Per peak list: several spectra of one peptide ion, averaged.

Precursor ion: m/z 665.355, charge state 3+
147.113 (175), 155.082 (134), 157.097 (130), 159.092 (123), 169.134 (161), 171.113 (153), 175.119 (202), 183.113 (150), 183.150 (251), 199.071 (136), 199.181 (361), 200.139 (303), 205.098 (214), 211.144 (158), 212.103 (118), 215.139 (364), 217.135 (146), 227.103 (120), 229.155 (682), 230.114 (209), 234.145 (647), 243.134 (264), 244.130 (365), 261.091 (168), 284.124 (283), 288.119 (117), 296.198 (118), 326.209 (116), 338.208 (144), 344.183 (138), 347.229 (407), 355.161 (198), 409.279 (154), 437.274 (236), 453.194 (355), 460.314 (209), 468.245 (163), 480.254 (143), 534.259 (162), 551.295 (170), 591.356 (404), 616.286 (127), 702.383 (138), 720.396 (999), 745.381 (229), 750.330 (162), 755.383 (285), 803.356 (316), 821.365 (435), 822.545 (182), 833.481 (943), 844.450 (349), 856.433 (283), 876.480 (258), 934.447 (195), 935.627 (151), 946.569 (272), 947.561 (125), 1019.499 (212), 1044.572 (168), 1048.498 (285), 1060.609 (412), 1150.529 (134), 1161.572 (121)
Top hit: FGLSESEAINLLEMLISK [very strong]
Chemical formula: C89H148N20O29S; Calculated monoisotopic mass: 1993.0442 Da; Order taken from the database: F1-G2, L3-E5, S6-E7
Peak labels: 147.11 is y1, 234.15 is y2, 347.23 is y3, 460.31 is y4, 591.36 is y5, 720.40 is y6, 833.48 is y7, 946.57 is y8, 1060.61 is y9, 205.10 is b2, 534.26 is b5, 750.33 is b7, 821.37 is b8, 934.45 is b9, 1048.50 is b10, 1161.57 is b11, 702.38 is y6-H2O, 803.36 is b8-H2O, 171.11 is int(GL), 215.14 is int(LE-CO), 243.13 is int(LE), 261.09 is int(EM), 288.12 is int(SEA), 947.56 is y8 isotope

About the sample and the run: The sample analysed here came from Escherichia coli. Method used for fragmentation: HCD.